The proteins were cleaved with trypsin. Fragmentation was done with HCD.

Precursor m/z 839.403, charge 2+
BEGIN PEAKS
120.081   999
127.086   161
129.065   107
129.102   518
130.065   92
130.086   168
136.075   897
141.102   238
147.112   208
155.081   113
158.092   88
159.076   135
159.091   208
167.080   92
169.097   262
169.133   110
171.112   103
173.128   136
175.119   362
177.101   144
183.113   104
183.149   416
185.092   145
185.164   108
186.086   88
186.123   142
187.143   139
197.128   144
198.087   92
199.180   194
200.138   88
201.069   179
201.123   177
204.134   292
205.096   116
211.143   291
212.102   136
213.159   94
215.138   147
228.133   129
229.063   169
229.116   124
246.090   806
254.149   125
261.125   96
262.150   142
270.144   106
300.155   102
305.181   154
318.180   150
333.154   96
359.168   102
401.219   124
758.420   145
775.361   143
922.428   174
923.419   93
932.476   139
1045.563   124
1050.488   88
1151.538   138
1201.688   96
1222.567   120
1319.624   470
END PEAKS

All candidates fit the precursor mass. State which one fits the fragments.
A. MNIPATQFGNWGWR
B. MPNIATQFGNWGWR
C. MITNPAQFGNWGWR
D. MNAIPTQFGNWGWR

A, that is, MNIPATQFGNWGWR. Matching b and y ions: 8 for A, 6 for B, 4 for C and 6 for D.

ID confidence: confident, 99%
Annotation: 120.081 -> imm F, 158.092 -> y1-NH3, 159.091 -> imm W, 175.119 -> y1, 229.063 -> b2-NH3, 246.090 -> b2, 270.144 -> int(PAT), 333.154 -> int(QFG), 775.361 -> y6, 922.428 -> y7, 1050.488 -> y8, 1151.538 -> y9, 1222.567 -> y10, 1319.624 -> y11